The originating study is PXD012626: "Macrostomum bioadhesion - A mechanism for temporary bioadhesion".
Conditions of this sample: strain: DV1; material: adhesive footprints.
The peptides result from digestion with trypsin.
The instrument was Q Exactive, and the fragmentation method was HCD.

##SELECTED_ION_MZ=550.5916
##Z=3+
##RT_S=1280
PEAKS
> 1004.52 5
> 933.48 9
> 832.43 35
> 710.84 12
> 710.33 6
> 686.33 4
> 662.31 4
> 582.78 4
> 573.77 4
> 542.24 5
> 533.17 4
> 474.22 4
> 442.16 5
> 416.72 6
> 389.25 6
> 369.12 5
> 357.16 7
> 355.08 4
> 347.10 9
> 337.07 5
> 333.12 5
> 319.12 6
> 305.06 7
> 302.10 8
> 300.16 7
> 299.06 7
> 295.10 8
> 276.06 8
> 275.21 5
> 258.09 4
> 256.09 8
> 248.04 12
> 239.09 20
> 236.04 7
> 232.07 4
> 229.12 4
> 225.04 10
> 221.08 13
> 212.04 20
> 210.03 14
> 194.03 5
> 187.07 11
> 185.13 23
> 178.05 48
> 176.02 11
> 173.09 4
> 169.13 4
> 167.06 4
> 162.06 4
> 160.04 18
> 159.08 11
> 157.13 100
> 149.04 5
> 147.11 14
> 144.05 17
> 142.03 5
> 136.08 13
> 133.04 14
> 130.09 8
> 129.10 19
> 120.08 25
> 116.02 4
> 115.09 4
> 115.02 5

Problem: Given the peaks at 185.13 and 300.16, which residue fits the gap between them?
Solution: The gap comes to 115.03. The residue that fits is aspartate (D), residue mass 115.03.

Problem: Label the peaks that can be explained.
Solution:
mz,ion
147.11,y1 +K
275.21,y2 +K
389.25,y3 +N
832.43,y7
416.72,y7²⁺
933.48,y8 +T
1004.52,y9 +A
582.78,y10²⁺ +C[Carbamidomethyl]
185.13,b2 +AL
300.16,b3 +D
129.10,y1-H2O
130.09,y1-NH3
573.77,y10-H2O²⁺
157.13,a2
302.10,internal DAD
333.12,internal C[Carbamidomethyl]AT
347.10,internal ADC[Carbamidomethyl]
686.33,internal PC[Carbamidomethyl]SVNK
133.04,Imm-C(cam)

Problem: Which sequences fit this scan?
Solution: ALDADC[Carbamidomethyl]ATPC[Carbamidomethyl]SVNKK (high)

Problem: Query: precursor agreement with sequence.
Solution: The theoretical m/z is 550.5922, which gives an error of -1.2 ppm.